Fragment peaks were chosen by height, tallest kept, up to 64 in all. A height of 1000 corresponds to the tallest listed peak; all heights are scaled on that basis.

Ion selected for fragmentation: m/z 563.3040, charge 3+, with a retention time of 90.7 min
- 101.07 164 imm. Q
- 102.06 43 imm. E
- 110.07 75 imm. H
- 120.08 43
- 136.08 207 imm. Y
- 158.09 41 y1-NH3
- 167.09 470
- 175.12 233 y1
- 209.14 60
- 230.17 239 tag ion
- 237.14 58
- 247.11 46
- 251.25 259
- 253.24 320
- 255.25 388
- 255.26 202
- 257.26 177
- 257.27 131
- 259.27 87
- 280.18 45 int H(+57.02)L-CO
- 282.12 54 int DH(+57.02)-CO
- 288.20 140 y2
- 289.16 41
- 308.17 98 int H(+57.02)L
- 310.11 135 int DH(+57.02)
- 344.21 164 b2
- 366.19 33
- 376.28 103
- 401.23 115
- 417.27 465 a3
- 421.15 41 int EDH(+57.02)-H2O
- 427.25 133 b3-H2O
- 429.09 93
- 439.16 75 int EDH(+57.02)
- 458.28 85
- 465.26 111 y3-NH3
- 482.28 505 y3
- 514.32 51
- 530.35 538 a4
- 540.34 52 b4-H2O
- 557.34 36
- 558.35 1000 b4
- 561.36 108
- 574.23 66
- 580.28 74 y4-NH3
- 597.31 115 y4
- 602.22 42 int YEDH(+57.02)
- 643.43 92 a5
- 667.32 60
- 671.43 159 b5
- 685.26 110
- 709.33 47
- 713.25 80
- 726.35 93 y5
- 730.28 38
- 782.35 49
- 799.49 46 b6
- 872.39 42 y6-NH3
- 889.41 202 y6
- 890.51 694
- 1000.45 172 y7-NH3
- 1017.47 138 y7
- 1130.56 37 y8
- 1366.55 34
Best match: (+229.16)-GGTLIQYEDH(+57.02)LR (strong)
PTMs: a TMT 6/10/11-plex tag on the N-terminus and carbamidomethylation on H10; Elemental formula: C71[13C]4H119N20[15N]O23; Theoretical neutral mass: 1686.8892 Da; Precursor error: +0.6 ppm; Backbone bonds with an ion: 9 of 11; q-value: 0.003; Residues whose order the peaks leave open: G1-G2, T3-L4

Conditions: The sample under study is from Cyprinodon variegatus. Digestion protease: trypsin. Measured on LTQ Orbitrap Elite.